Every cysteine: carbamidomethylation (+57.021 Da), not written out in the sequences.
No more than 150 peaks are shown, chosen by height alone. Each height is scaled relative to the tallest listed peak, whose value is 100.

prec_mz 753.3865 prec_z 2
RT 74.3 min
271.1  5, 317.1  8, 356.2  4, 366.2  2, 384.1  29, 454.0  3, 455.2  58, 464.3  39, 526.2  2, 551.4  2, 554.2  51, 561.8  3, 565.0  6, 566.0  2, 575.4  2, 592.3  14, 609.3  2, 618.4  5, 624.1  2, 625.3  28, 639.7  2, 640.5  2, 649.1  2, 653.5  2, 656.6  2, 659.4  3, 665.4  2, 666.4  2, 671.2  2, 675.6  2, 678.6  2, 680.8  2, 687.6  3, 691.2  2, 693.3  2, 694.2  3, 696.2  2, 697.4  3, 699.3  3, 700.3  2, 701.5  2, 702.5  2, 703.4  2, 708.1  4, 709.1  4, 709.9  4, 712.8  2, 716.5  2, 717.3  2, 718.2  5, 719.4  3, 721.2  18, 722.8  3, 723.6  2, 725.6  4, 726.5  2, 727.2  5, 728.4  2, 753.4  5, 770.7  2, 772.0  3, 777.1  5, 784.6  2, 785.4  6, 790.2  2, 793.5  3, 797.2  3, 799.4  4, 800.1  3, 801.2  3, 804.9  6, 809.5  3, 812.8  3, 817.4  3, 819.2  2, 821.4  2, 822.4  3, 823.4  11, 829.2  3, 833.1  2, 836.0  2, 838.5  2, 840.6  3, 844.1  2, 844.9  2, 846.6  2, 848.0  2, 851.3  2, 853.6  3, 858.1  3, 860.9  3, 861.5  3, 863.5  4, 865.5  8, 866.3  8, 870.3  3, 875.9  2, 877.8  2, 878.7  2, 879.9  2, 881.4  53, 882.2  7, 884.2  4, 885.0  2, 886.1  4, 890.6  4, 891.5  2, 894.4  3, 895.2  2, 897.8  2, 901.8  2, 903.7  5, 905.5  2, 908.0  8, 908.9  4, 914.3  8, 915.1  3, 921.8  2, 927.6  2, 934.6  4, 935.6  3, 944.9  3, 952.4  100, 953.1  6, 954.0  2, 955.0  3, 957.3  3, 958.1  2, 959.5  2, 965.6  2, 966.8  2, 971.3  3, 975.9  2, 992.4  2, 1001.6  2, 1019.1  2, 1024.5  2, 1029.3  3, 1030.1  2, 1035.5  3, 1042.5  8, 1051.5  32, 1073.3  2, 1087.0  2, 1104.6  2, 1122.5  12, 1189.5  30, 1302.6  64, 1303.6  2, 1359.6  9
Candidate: (fo)-ELLAVACEQFLGK
Assignment confidence: fairly confident
Next best: none
Modifications: formylation on the N-terminus
Chemical formula: C67H108N16O21S
Theoretical neutral mass: 1504.7596 Da
Explained intensity: 62%
Measured neutral mass: 1504.758 Da
Order not fixed by the main ion series: E1-L2
Fragment matches:
- y3, 317.1
- y4, 464.3
- y5, 592.3
- y6, 721.2
- y7, 881.4
- y8, 952.4
- y9, 1051.5
- y10, 1122.5
- b2, 271.1
- b3, 384.1
- b4, 455.2
- b5, 554.2
- b6, 625.3
- b7, 785.4
- b8, 914.3
- b9, 1042.5
- b10, 1189.5
- b11, 1302.6
- b12, 1359.6
- b3-H2O, 366.2
- a3, 356.2
- y7 isotope, 882.2
- b8 isotope, 915.1
- b11 isotope, 1303.6

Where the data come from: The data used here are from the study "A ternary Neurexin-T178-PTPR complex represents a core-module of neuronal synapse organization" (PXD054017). Species listed for the study: Mus musculus and Rattus norvegicus. Sample conditions: material: brain membrane fraction; treatment: affinity purification with anti-TAFA2; method: Orbitrap Elite, CID top10. Digested with trypsin. Ion dissociation was performed by CID. Low-resolution MS/MS; allow 0.5 m/z on fragment masses.